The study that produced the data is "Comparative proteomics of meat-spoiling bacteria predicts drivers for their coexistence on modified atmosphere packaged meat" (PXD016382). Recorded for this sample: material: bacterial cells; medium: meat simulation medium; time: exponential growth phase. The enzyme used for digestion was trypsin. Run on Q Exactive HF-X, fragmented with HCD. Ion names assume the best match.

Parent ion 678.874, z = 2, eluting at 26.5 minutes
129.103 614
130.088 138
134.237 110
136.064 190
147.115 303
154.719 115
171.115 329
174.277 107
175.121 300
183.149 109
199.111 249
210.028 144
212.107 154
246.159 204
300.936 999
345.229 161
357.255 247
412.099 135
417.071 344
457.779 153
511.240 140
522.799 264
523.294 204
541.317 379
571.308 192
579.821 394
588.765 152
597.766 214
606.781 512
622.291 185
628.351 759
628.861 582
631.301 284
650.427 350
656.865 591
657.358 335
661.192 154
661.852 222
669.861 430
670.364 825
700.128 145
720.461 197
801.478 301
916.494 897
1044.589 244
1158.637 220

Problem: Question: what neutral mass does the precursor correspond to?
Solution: 1355.733 Da, calculated as (m/z − 1.00728) × 2.

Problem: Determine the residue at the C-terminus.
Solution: Arginine, R.

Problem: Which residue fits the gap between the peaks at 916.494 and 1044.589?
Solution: Measured gap 128.095 versus residue mass 128.095: a match to lysine (K).

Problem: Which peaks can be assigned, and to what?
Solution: 175.121 y_1 +R, 246.159 y_2 +A, 345.229 y_3 +V, 916.494 y_8, 1044.589 y_9 +K, 522.799 y_9++, 1158.637 y_10 +N, 579.821 y_10++, 628.351 y_11++ +P, 199.111 b_2 +TP, 571.308 y_10-NH3++, 171.115 a_2, 669.861 precursor-H2O++, 670.364 precursor-NH3++

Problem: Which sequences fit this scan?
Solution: TPNKDNTQLVAR (99%)

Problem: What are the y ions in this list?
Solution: y1, y2, y3, y8, y9, y10 and y11.